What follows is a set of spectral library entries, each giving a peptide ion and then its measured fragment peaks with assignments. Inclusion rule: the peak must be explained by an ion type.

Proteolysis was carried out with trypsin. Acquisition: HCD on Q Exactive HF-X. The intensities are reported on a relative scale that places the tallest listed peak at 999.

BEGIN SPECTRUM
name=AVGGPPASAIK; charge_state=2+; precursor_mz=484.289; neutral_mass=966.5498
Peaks
129.104 194 y1-H2O
130.088 113 y1-NH3
143.120 999 a2
147.115 211 y1
171.115 290 b2
212.106 58 internal-GGP
260.200 45 y2
342.213 173 y7^2
418.268 42 y4
586.366 134 y6
683.418 237 y7
797.464 716 y9
END SPECTRUM
P(correct): 0.99